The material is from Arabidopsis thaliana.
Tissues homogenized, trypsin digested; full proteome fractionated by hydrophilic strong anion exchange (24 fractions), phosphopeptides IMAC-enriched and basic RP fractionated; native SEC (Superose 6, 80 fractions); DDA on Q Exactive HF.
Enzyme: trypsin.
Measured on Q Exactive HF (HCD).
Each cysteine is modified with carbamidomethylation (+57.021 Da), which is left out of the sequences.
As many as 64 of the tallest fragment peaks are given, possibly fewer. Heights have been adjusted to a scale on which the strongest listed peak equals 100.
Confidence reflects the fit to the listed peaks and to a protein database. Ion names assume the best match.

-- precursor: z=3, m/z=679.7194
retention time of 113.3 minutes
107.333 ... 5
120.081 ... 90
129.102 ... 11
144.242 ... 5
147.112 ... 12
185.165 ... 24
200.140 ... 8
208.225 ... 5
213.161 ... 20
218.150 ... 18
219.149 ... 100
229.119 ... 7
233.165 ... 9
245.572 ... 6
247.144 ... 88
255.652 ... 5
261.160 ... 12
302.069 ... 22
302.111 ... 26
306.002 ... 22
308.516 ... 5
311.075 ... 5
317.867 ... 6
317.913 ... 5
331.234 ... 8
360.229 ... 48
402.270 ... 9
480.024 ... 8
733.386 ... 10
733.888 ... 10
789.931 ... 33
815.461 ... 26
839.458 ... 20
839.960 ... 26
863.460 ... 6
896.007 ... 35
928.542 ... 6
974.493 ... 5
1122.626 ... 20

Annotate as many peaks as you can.
F immonium at 120.08, y1-H2O at 129.10, y1 at 147.11, internal LV-CO at 185.17, y2-H2O at 200.14, internal LV at 213.16, y2 at 218.15, a2 at 219.15, internal LD at 229.12, internal FL-CO at 233.17, b2 at 247.14, internal FL at 261.16, y3 at 331.23, b3 at 360.23, y4 at 402.27, y14++ at 733.39, y14++ M+1 at 733.89, y15++ at 789.93, y8 at 815.46, y16++ at 839.46, y16++ M+1 at 839.96, y17++ at 896.01, y9 at 928.54, y11 at 1122.63

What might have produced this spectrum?
VFLVLDEVGHLGQLDALAK [0.99]

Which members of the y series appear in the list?
y1, y2, y3, y4, y8, y9, y11, y14, y15, y16 and y17.

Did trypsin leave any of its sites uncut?
No, none.

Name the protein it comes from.
ADP-ribosyl cyclase/cyclic ADP-ribose hydrolase (AN1_LOCUS14762, A0A654FI67), residues 375 to 393 (shared; other genes: 3).